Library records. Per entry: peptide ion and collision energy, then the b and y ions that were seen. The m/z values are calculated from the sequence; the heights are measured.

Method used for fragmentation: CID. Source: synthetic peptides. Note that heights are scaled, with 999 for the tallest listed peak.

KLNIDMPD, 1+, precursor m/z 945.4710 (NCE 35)
1) 356.229 | 20 [b3]
2) 362.138 | 5 [y3]
3) 469.313 | 94 [b4]
4) 477.165 | 5 [y4]
5) 584.340 | 255 [b5]
6) 590.249 | 3 [y5]
7) 704.292 | 10 [y6]
8) 715.381 | 999 [b6]
9) 812.433 | 103 [b7]
10) 817.376 | 13 [y7]

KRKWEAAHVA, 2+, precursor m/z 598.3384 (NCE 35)
1) 285.203 | 2 [b2]
2) 326.182 | 19 [y3]
3) 392.193 | 4 [y7^2]
4) 397.219 | 19 [y4]
5) 435.751 | 4 [b7^2]
6) 456.240 | 3 [y8^2]
7) 468.257 | 16 [y5]
8) 504.280 | 320 [b8^2]
9) 534.291 | 125 [y9^2]
10) 553.815 | 999 [b9^2]
11) 728.420 | 44 [b5]
12) 783.378 | 9 [y7]
13) 799.457 | 29 [b6]
14) 870.494 | 76 [b7]
15) 911.473 | 19 [y8]
16) 1007.553 | 13 [b8]
17) 1067.574 | 4 [y9]

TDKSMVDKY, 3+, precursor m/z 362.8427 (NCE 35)
1) 173.092 | 16 [b3^2]
2) 182.081 | 137 [y1]
3) 213.105 | 13 [y3^2]
4) 216.608 | 19 [b4^2]
5) 217.082 | 95 [b2]
6) 262.639 | 290 [y4^2]
7) 282.128 | 95 [b5^2]
8) 310.176 | 81 [y2]
9) 328.160 | 35 [y5^2]
10) 331.663 | 132 [b6^2]
11) 345.177 | 116 [b3]
12) 371.676 | 7 [y6^2]
13) 389.176 | 25 [b7^2]
14) 425.203 | 828 [y3]
15) 432.209 | 39 [b4]
16) 435.723 | 341 [y7^2]
17) 493.237 | 999 [y8^2]
18) 524.271 | 525 [y4]
19) 563.249 | 247 [b5]
20) 655.312 | 11 [y5]
21) 662.318 | 11 [b6]
22) 742.344 | 21 [y6]
23) 777.345 | 10 [b7]

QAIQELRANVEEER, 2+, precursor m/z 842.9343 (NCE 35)
1) 304.162 | 668 [y2]
2) 313.187 | 88 [b3]
3) 420.240 | 8 [b7^2]
4) 433.204 | 448 [y3]
5) 441.246 | 39 [b4]
6) 501.752 | 10 [y8^2]
7) 512.780 | 44 [b9^2]
8) 558.294 | 636 [y9^2]
9) 562.247 | 168 [y4]
10) 562.315 | 168 [b10^2]
11) 570.288 | 107 [b5]
12) 622.815 | 63 [y10^2]
13) 661.315 | 191 [y5]
14) 683.372 | 84 [b6]
15) 686.844 | 94 [y11^2]
16) 691.357 | 20 [b12^2]
17) 743.386 | 147 [y12^2]
18) 755.878 | 102 [b13^2]
19) 775.358 | 243 [y6]
20) 778.905 | 337 [y13^2]
21) 839.473 | 9 [b7]
22) 846.395 | 238 [y7]
23) 910.510 | 104 [b8]
24) 1002.496 | 61 [y8]
25) 1024.553 | 134 [b9]
26) 1115.580 | 251 [y9]
27) 1123.622 | 147 [b10]
28) 1244.623 | 9 [y10]
29) 1252.664 | 738 [b11]
30) 1372.682 | 10 [y11]
31) 1381.707 | 999 [b12]
32) 1510.750 | 729 [b13]
33) 1556.803 | 15 [y13]

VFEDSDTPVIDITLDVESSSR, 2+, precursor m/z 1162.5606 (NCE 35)
1) 376.187 | 19 [b3]
2) 436.215 | 114 [y4]
3) 491.214 | 32 [b4]
4) 553.788 | 28 [y10^2]
5) 565.258 | 151 [y5]
6) 578.246 | 46 [b5]
7) 611.302 | 27 [y11^2]
8) 664.326 | 138 [y6]
9) 717.378 | 58 [y13^2]
10) 779.353 | 362 [y7]
11) 794.320 | 203 [b7]
12) 816.428 | 62 [y15^2]
13) 891.373 | 68 [b8]
14) 892.437 | 278 [y8]
15) 917.457 | 44 [y17^2]
16) 974.971 | 255 [y18^2]
17) 990.441 | 76 [b9]
18) 993.485 | 786 [y9]
19) 1039.492 | 141 [y19^2]
20) 1103.526 | 383 [b10]
21) 1106.569 | 474 [y10]
22) 1218.552 | 105 [b11]
23) 1221.596 | 689 [y11]
24) 1331.637 | 315 [b12]
25) 1334.680 | 480 [y12]
26) 1432.684 | 137 [b13]
27) 1433.748 | 84 [y13]
28) 1530.801 | 999 [y14]
29) 1545.768 | 111 [b14]
30) 1631.849 | 192 [y15]
31) 1660.795 | 47 [b15]
32) 1746.876 | 101 [y16]
33) 1759.864 | 67 [b16]
34) 1833.908 | 92 [y17]
35) 1888.906 | 75 [b17]
36) 1948.935 | 95 [y18]

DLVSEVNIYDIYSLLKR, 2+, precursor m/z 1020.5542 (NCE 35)
1) 303.214 | 1 [y2]
2) 529.382 | 47 [y4]
3) 544.261 | 76 [b5]
4) 585.830 | 9 [y9^2]
5) 616.414 | 163 [y5]
6) 642.372 | 31 [y10^2]
7) 643.330 | 82 [b6]
8) 757.373 | 59 [b7]
9) 779.477 | 292 [y6]
10) 856.965 | 160 [y14^2]
11) 870.457 | 217 [b8]
12) 892.561 | 461 [y7]
13) 933.498 | 2 [b16^2]
14) 963.041 | 78 [y16^2]
15) 1007.588 | 216 [y8]
16) 1033.520 | 43 [b9]
17) 1148.547 | 46 [b10]
18) 1170.652 | 999 [y9]
19) 1261.631 | 42 [b11]
20) 1283.736 | 268 [y10]
21) 1397.779 | 696 [y11]
22) 1424.694 | 20 [b12]
23) 1496.847 | 235 [y12]
24) 1511.726 | 6 [b13]
25) 1624.810 | 10 [b14]
26) 1625.890 | 57 [y13]
27) 1712.922 | 132 [y14]
28) 1737.895 | 10 [b15]
29) 1811.990 | 6 [y15]
30) 1865.990 | 1 [b16]

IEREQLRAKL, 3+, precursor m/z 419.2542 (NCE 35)
1) 132.102 | 15 [y1]
2) 200.121 | 4 [b3^2]
3) 243.134 | 11 [b2]
4) 244.171 | 1 [y4^2]
5) 260.197 | 2 [y2]
6) 264.642 | 25 [b4^2]
7) 300.713 | 2 [y5^2]
8) 328.672 | 2 [b5^2]
9) 331.234 | 3 [y3]
10) 364.742 | 17 [y6^2]
11) 385.214 | 3 [b6^2]
12) 399.235 | 11 [b3]
13) 429.264 | 2 [y7^2]
14) 463.264 | 15 [b7^2]
15) 487.335 | 7 [y4]
16) 498.783 | 41 [b8^2]
17) 507.314 | 89 [y8^2]
18) 528.278 | 17 [b4]
19) 562.830 | 263 [b9^2]
20) 571.836 | 999 [y9^2]
21) 600.419 | 7 [y5]
22) 656.336 | 4 [b5]
23) 728.478 | 1 [y6]
24) 769.420 | 1 [b6]
25) 857.520 | 1 [y7]
26) 996.559 | 1 [b8]

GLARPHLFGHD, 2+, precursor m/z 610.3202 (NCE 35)
1) 242.150 | 10 [b3]
2) 248.156 | 4 [b5^2]
3) 271.104 | 164 [y2]
4) 328.125 | 176 [y3]
5) 363.172 | 4 [y6^2]
6) 373.227 | 12 [b7^2]
7) 398.251 | 234 [b4]
8) 411.698 | 11 [y7^2]
9) 446.761 | 40 [b8^2]
10) 475.194 | 347 [y4]
11) 475.272 | 347 [b9^2]
12) 489.749 | 52 [y8^2]
13) 495.304 | 44 [b5]
14) 525.267 | 99 [y9^2]
15) 543.801 | 999 [b10^2]
16) 588.278 | 386 [y5]
17) 632.363 | 240 [b6]
18) 725.337 | 37 [y6]
19) 745.447 | 562 [b7]
20) 822.389 | 297 [y7]
21) 892.515 | 581 [b8]
22) 949.537 | 429 [b9]
23) 978.490 | 14 [y8]
24) 1049.528 | 27 [y9]
25) 1086.596 | 2 [b10]